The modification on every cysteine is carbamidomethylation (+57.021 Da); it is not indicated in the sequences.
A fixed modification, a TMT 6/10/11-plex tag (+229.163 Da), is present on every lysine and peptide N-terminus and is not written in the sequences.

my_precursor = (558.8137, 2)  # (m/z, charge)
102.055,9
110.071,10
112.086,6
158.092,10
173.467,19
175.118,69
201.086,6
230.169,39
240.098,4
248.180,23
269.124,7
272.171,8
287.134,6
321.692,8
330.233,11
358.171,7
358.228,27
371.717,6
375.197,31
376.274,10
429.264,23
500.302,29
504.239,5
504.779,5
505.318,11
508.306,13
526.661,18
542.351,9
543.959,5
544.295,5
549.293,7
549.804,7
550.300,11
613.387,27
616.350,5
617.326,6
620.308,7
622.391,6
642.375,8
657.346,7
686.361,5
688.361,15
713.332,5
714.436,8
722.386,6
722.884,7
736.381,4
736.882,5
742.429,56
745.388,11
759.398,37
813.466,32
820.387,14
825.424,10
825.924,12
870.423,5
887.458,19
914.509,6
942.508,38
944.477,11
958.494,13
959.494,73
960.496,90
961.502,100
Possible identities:
1. QAALEAER, probability 0.99
Molecular formula: C44[13C]4H82N13[15N]O16
Observed mass: 1115.613 Da
Residues the ladder does not order: none
What each peak is: 102.055 immonium E; 112.086 immonium R-NH3; 158.092 y1-NH3; 175.118 y1; 201.086 int(EA); 230.169 intact tag; 287.134 y2-NH3; 330.233 a1; 358.171 y3-NH3; 358.228 b1; 375.197 y3; 429.264 b2; 500.302 b3; 504.239 y4; 549.804 prec-H2O++; 550.300 prec-NH3++; 613.387 b4; 617.326 y5; 688.361 y6; 714.436 a5; 742.429 b5; 759.398 y7; 813.466 b6; 914.509 a7; 942.508 b7

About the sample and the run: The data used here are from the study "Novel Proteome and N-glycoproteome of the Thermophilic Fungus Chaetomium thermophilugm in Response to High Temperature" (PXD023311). The sample derives from Thermochaetoides thermophila. The sample: strain: CGMCC 3.17990; material: mycelium; medium: CCM medium; time: 3 days growth; temperature: 30, 50 and 55 °C mixed in one TMT set; fraction: 2. Protease for the digest: trypsin. Recorded with HCD fragmentation (instrument: Q Exactive Plus).